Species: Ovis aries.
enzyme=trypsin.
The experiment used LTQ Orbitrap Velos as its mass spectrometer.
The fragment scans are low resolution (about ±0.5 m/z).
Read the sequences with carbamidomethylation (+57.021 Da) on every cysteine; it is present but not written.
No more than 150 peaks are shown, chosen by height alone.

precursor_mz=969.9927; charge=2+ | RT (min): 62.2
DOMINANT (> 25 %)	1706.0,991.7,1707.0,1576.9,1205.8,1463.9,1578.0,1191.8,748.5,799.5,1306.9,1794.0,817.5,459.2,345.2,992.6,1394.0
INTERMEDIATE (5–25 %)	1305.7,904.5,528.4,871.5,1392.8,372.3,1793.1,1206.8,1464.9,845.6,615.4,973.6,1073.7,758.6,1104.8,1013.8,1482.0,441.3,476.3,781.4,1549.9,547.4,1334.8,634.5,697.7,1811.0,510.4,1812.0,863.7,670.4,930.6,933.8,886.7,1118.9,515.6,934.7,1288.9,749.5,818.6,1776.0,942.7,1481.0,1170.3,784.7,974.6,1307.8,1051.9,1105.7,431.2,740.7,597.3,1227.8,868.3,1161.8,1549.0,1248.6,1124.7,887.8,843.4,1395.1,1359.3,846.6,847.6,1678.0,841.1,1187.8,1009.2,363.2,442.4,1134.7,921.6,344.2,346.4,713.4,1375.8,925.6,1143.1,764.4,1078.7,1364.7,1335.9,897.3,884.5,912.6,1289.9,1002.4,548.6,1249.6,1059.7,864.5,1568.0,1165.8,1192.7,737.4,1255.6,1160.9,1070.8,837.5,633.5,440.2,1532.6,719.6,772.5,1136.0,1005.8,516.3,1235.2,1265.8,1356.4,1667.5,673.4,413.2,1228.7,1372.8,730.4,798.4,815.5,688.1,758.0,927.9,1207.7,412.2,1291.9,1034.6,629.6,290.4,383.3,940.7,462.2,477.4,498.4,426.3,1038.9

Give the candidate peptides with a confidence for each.
[-17.0265]-QFLSSSTTISRGGSALESK
Conf.: 0.99

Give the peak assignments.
[(1706.0, "b17"), (991.7, "y10"), (1707.0, "b17 iso1"), (1576.9, "b16"), (1205.8, "y12"), (1463.9, "b15"), (1578.0, "b16 iso1"), (1191.8, "b11"), (748.5, "y8"), (1306.9, "y13"), (1794.0, "b18 iso1"), (817.5, "b8-H2O"), (459.2, "b4"), (992.6, "y10 iso1"), (1394.0, "y14"), (1305.7, "b13"), (904.5, "y9"), (528.4, "b5-H2O"), (1392.8, "b14"), (372.3, "b3"), (1793.1, "b18"), (1206.8, "y12 iso1"), (1464.9, "b15 iso1"), (615.4, "b6-H2O"), (973.6, "y10-H2O"), (1104.8, "y11"), (476.3, "y4"), (1549.9, "y16-H2O"), (547.4, "y5"), (634.5, "y6"), (697.7, "y14++"), (1811.0, "y18-NH3"), (1812.0, "y18-NH3 iso1"), (930.6, "b9-H2O"), (886.7, "y9-H2O"), (749.5, "y8 iso1"), (818.6, "b8-H2O iso1"), (1776.0, "b18-NH3"), (1481.0, "y15"), (784.7, "y16++"), (1307.8, "y13 iso1"), (1105.7, "y11 iso1"), (1549.0, "a16"), (887.8, "y9-H2O iso1"), (1395.1, "y14 iso1"), (1678.0, "a17"), (841.1, "y17++"), (1187.8, "y12-H2O"), (363.2, "y3"), (344.2, "a3"), (1568.0, "y16"), (1192.7, "b11 iso1"), (633.5, "b6"), (730.4, "y8-H2O"), (477.4, "y4 iso1")]

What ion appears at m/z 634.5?
Ion y6 is the peak at m/z 634.5: the last 6 residues (SALESK), charge 1+.

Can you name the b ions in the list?
b3, b4, b6, b11, b13, b14, b15, b16, b17 and b18.